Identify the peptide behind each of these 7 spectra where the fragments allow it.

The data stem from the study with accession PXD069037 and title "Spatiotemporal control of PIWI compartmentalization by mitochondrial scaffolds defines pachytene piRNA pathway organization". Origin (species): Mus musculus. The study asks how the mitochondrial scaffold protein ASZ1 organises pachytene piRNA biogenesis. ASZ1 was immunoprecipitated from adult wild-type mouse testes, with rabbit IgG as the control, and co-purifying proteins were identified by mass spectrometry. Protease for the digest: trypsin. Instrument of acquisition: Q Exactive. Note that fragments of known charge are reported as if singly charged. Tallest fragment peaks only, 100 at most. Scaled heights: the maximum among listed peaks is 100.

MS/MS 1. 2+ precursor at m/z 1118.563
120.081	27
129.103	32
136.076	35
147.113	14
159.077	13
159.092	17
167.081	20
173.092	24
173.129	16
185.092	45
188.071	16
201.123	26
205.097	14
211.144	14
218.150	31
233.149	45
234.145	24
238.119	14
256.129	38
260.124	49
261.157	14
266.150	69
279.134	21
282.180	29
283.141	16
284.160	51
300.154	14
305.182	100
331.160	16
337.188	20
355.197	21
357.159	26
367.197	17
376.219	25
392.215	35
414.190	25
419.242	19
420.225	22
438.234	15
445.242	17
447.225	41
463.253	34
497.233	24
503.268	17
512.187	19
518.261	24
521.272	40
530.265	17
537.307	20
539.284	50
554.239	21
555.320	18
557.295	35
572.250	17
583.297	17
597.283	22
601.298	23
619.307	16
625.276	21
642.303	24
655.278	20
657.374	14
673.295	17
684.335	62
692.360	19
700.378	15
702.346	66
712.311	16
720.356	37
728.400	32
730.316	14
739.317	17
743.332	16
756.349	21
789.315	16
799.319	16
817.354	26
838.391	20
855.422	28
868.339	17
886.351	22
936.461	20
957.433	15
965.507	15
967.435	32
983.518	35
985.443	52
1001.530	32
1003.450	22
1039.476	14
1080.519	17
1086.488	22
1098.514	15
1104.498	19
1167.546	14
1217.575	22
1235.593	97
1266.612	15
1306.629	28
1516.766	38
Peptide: TTAPSVYPLAPVC(cam)GGTTGSSVTL, 90%
Modified residues: carbamidomethylation on C13
Explained intensity: 37%
Measured neutral mass: 2235.111 Da
Order not fixed by the main ion series: T1-V6, P8-L9, P11-V12, C13-V21, T22-L23
Ions assigned:
* 233.149 = y2
* 1039.476 = y11
* 1235.593 = y13
* 1306.629 = y14
* 1516.766 = y16
* 557.295 = b6
* 720.356 = b7
* 1001.530 = b10
* 1217.575 = y13-H2O
* 185.092 = b2-H2O
* 256.129 = b3-H2O
* 539.284 = b6-H2O
* 702.346 = b7-H2O
* 983.518 = b10-H2O
* 692.360 = a7
* 260.124 = int GTT
* 266.150 = int PSV-H2O
* 282.180 = int PLA
* 284.160 = int PSV
* 331.160 = int GSSV
* 355.197 = int APSV
* 357.159 = int PVC(cam)
* 445.242 = int YPLA
* 447.225 = int PSVY
* 572.250 = int PVC(cam)GGT
* 136.076 = imm(Y)

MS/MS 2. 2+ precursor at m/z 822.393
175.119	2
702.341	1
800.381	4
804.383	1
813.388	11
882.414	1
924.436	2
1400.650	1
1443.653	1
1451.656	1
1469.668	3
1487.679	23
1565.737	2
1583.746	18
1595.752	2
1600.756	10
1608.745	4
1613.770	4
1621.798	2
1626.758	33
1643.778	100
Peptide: VYTMGPPREELSSR plus a sodium ion in place of a proton (+21.982 Da), site not determined, 40%
Measured neutral mass: 1642.771 Da
Ions assigned:
* 175.119 = y1
* 1469.668 = b13
* 1451.656 = b13-H2O
* 813.388 = prec-H2O++
* 1643.778 = prec

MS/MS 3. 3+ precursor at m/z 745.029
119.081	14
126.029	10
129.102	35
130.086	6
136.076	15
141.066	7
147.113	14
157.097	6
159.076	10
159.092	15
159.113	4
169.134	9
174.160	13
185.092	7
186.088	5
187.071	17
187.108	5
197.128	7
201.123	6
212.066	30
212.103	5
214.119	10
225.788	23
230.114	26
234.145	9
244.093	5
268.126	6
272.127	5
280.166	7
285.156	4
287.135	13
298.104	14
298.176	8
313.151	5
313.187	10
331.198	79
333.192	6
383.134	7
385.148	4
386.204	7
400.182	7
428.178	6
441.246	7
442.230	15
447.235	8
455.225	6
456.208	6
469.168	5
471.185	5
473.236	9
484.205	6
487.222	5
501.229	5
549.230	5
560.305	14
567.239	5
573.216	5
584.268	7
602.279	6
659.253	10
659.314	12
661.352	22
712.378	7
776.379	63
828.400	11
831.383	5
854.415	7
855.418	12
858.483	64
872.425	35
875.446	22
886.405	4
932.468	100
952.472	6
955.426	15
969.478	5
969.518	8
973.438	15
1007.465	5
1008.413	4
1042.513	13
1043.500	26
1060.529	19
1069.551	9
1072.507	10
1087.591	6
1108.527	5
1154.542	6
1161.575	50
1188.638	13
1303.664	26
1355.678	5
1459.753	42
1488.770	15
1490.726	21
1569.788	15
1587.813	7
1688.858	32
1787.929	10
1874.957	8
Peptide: VNWKADGN(deam)SVTQGVDTTQPSK, 80%; alternatively VN(deam)WKADGNSVTQGVDTTQPSK, 10%
Measured neutral mass: 2232.065 Da
Ions assigned for the first candidate:
* 147.113 = y1
* 234.145 = y2
* 331.198 = y3
* 560.305 = y5
* 661.352 = y6
* 776.379 = y7
* 875.446 = y8
* 932.468 = y9
* 1060.529 = y10
* 1161.575 = y11
* 214.119 = b2
* 886.405 = b8
* 973.438 = b9
* 487.222 = b9++
* 1072.507 = b10
* 129.102 = y1-H2O
* 130.086 = y1-NH3
* 313.187 = y3-H2O
* 157.097 = y3-H2O++
* 441.246 = y4-H2O
* 442.230 = y4-NH3
* 1042.513 = y10-H2O
* 1043.500 = y10-NH3
* 955.426 = b9-H2O
* 159.076 = int AD-CO
* 159.113 = int SV-CO
* 185.092 = int PS
* 186.088 = int QG
* 187.071 = int AD
* 187.108 = int SV
* 201.123 = int VT
* 212.103 = int TQ-H2O
* 230.114 = int TQ
* 244.093 = int ADG
* 272.127 = int GVD
* 285.156 = int QGV
* 287.135 = int TQG
* 313.151 = int QPS
* 386.204 = int VTQG
* 400.182 = int QGVD
* 159.092 = imm(W)

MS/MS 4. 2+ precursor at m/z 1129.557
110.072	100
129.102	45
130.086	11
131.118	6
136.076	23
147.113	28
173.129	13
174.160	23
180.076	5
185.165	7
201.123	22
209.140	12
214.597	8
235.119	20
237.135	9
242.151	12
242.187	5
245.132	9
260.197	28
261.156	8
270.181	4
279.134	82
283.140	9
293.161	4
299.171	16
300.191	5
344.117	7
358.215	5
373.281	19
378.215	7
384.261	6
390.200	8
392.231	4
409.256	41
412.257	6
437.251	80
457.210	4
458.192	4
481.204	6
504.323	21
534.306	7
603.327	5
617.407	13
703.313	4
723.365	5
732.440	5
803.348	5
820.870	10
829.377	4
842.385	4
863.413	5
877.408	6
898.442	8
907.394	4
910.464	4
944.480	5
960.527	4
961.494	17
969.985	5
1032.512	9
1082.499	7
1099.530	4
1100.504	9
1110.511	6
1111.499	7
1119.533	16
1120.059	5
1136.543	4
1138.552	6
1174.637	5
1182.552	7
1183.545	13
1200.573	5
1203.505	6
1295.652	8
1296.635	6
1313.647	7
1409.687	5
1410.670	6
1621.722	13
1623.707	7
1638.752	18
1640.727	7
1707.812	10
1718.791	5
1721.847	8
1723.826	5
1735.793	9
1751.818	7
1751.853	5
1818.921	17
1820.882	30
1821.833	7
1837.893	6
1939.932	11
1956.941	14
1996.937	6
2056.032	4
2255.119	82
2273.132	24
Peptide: AIPHPAYDDKDNTSDIMLLK with an M+1 precursor, 75%
Measured neutral mass: 2257.099 Da (M+1 peak)
Ions assigned:
* 147.113 = y1
* 260.197 = y2
* 373.281 = y3
* 504.323 = y4
* 617.407 = y5
* 732.440 = y6
* 1640.727 = b15
* 820.870 = b15++
* 877.408 = b16++
* 129.102 = y1-H2O
* 130.086 = y1-NH3
* 242.187 = y2-H2O
* 1723.826 = y15-H2O
* 1820.882 = y16-H2O
* 1821.833 = y16-NH3
* 1623.707 = b15-NH3
* 1735.793 = b16-H2O
* 1120.059 = prec-H2O++
* 358.215 = int IML
* 110.072 = imm(H)
* 136.076 = imm(Y)

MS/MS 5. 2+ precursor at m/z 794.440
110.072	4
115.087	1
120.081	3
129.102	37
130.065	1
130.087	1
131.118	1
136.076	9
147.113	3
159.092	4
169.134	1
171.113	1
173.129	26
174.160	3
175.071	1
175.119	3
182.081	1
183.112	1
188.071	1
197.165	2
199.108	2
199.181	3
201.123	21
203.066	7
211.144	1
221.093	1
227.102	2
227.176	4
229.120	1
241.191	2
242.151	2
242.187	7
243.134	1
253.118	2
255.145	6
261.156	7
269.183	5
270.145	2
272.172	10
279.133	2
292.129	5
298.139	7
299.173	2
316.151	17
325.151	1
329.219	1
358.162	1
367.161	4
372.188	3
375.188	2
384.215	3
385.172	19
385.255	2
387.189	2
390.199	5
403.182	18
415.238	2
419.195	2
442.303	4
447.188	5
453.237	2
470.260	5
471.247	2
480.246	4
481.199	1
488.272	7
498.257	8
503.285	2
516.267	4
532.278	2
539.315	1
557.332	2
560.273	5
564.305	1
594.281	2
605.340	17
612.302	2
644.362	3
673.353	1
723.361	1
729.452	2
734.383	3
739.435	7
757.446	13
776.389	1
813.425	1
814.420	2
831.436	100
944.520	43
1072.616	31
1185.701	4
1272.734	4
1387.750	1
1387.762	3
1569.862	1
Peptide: SLDSLKLPEGYIPR, 99%
Modified residues: none
Explained intensity: 73%
Measured neutral mass: 1586.865 Da
Order not fixed by the main ion series: S1-L2, G10-Y11
Ions assigned:
* 175.119 = y1
* 272.172 = y2
* 385.255 = y3
* 605.340 = y5
* 734.383 = y6
* 831.436 = y7
* 944.520 = y8
* 1072.616 = y9
* 1185.701 = y10
* 1272.734 = y11
* 1387.762 = y12
* 201.123 = b2
* 316.151 = b3
* 403.182 = b4
* 516.267 = b5
* 644.362 = b6
* 757.446 = b7
* 255.145 = y2-NH3
* 813.425 = y7-H2O
* 183.112 = b2-H2O
* 298.139 = b3-H2O
* 385.172 = b4-H2O
* 498.257 = b5-H2O
* 739.435 = b7-H2O
* 173.129 = a2
* 375.188 = a4
* 488.272 = a5
* 729.452 = a7
* 175.071 = int DS-CO
* 199.108 = int PE-CO
* 203.066 = int DS
* 211.144 = int LP
* 221.093 = int GY
* 227.102 = int PE
* 229.120 = int LD
* 242.187 = int LK
* 329.219 = int SLK
* 442.303 = int SLKL
* 447.188 = int PEGY
* 560.273 = int PEGYI
* 136.076 = imm(Y)

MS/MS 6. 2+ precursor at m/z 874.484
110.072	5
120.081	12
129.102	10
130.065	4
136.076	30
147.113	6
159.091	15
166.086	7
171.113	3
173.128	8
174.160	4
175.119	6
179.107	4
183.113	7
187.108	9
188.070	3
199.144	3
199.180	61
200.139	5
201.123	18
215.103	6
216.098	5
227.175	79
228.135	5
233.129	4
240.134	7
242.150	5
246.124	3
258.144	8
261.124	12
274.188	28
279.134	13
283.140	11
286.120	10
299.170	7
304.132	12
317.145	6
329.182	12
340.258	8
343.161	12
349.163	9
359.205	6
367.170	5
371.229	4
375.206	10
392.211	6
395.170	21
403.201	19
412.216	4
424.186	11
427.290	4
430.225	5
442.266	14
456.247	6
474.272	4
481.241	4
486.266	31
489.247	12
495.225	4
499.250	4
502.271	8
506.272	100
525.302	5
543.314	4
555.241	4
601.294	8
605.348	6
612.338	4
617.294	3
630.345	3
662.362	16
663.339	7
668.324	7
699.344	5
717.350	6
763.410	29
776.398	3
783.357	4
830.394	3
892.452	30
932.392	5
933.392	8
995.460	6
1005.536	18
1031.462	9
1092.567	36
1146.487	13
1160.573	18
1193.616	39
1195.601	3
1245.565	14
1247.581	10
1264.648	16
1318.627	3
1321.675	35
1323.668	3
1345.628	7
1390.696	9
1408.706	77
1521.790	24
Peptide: LLISGATSLETGVPSRF, 99%
Modified residues: none
Explained intensity: 55%
Measured neutral mass: 1746.953 Da
Order not fixed by the main ion series: G12-V13, P14-R16
Ions assigned:
* 166.086 = y1
* 506.272 = y4
* 662.362 = y6
* 763.410 = y7
* 892.452 = y8
* 1005.536 = y9
* 1092.567 = y10
* 1193.616 = y11
* 1264.648 = y12
* 1321.675 = y13
* 1408.706 = y14
* 1521.790 = y15
* 227.175 = b2
* 340.258 = b3
* 427.290 = b4
* 489.247 = y4-NH3
* 1390.696 = y14-H2O
* 199.180 = a2
* 173.128 = int IS-CO
* 183.113 = int IS-H2O
* 201.123 = int IS
* 216.098 = int SGA
* 240.134 = int ISG-H2O
* 258.144 = int ISG
* 317.145 = int SGAT
* 329.182 = int ISGA
* 371.229 = int LISG
* 120.081 = imm(F)

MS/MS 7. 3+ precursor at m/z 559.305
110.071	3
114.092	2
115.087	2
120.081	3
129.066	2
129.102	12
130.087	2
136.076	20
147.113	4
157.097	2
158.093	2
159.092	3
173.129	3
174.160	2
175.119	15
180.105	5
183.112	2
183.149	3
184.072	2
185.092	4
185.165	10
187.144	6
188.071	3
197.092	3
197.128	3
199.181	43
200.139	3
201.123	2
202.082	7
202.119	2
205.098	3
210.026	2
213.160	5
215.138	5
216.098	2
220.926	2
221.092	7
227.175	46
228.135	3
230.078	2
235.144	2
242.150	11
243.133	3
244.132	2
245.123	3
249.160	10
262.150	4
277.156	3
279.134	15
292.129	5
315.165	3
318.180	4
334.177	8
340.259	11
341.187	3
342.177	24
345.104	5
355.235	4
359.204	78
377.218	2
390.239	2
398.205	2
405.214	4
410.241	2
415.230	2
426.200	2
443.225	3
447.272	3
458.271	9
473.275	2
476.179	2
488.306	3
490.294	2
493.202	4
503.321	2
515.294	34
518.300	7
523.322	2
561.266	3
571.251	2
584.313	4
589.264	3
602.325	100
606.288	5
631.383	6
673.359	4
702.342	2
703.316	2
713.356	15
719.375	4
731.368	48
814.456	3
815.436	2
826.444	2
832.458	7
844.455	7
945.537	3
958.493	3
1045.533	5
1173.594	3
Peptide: no confident match
Measured neutral mass: 1674.893 Da